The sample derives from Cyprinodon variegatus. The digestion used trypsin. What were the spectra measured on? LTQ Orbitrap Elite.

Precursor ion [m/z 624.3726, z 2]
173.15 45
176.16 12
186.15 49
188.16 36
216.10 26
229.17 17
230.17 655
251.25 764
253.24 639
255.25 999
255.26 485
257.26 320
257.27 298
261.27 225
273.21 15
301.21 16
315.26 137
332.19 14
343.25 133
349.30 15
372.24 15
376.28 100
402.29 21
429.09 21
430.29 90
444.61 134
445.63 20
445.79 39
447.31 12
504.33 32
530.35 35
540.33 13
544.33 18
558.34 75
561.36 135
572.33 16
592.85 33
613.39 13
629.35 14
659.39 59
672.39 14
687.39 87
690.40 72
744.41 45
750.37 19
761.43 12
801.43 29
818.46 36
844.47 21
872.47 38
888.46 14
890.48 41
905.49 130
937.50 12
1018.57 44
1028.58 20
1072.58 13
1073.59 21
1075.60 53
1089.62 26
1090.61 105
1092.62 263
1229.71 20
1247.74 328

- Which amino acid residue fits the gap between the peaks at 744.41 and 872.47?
  The separation is 128.06, consistent with glutamine (Q) at residue mass 128.06.

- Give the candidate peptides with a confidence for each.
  {"(tmt)-LSQEGQK(tmt)": "confident, 99%"}

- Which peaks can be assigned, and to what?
  230.17 is intact tag; 315.26 is a1; 343.25 is b1; 376.28 is y1; 402.29 is a2; 430.29 is b2; 504.33 is y2; 530.35 is a3; 540.33 is b3-H2O; 544.33 is y3-NH3; 558.34 is b3; 561.36 is y3; 659.39 is a4; 672.39 is y4-H2O; 687.39 is b4; 690.40 is y4; 744.41 is b5; 801.43 is y5-NH3; 818.46 is y5; 844.47 is a6; 872.47 is b6; 888.46 is y6-NH3; 905.49 is y6; 1247.74 is p

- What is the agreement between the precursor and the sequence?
  Theoretical m/z = 624.3716, thus error = +1.6 ppm.